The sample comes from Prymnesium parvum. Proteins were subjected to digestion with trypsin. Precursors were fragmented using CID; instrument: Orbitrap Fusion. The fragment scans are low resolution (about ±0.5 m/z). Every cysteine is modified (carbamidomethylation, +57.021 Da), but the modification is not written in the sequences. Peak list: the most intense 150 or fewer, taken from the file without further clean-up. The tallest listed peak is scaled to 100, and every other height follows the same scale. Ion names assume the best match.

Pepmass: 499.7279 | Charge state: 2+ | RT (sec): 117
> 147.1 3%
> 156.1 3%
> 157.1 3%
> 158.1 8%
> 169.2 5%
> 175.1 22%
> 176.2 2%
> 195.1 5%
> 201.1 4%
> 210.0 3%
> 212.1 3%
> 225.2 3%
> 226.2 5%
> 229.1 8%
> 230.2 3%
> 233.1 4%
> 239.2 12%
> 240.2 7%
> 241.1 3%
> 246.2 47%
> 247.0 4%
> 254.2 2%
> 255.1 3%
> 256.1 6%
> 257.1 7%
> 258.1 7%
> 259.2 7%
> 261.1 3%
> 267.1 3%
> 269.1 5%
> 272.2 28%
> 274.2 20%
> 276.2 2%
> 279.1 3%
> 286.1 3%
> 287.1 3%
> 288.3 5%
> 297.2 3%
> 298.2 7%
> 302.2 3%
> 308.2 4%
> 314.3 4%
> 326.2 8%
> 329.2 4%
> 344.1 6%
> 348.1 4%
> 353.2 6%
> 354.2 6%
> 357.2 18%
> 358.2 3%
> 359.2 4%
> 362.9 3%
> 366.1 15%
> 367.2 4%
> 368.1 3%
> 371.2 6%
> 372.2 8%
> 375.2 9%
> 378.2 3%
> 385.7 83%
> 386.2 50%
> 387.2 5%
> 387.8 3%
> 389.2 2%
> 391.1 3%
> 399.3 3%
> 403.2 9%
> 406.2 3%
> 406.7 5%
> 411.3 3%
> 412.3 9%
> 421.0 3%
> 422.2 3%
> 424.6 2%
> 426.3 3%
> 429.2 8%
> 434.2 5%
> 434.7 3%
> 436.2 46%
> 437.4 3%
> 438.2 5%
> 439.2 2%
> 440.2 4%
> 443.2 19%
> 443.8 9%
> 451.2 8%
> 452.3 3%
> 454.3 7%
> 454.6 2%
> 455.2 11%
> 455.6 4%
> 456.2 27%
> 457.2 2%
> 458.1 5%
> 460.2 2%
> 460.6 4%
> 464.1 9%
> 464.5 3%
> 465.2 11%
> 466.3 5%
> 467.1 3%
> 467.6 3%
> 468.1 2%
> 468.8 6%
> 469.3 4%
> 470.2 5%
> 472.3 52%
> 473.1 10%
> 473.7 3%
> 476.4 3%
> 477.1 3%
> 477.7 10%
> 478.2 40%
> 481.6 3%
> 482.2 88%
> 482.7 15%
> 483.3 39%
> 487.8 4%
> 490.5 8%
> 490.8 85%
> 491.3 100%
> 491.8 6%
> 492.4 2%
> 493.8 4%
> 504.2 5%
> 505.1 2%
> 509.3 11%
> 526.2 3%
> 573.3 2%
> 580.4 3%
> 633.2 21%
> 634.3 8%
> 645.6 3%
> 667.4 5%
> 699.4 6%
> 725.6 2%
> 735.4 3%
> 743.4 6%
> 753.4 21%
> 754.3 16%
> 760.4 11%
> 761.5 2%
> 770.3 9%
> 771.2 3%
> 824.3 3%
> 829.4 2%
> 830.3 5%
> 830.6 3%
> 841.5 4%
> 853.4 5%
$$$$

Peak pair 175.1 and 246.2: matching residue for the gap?
Subtraction gives 71.1, which matches the residue mass of alanine (A) (71.0).

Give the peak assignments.
y1 at 175.1, y2 at 246.2, y3 at 375.2, y5 at 633.2, y6 at 770.3, y6++ at 385.7, y7++ at 443.2, b3 at 366.1, b6 at 753.4, y1-NH3 at 158.1, y3-H2O at 357.2, b3-H2O at 348.1, precursor-H2O++ at 490.8, b3 M+1 at 367.2, y5 M+1 at 634.3, y6 M+1 at 771.2

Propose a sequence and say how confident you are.
  IDHEEEAR - 99%

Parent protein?
Anoctamin transmembrane domain-containing protein (AB1Y20_013285, A0AB34INU6), residues 10 to 17.

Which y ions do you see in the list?
y1, y2, y3, y5, y6 and y7.

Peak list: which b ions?
b3 and b6.

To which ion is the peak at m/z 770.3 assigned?
Assignment for m/z 770.3: y6, i.e. the last 6 residues (HEEEAR), charge 1+.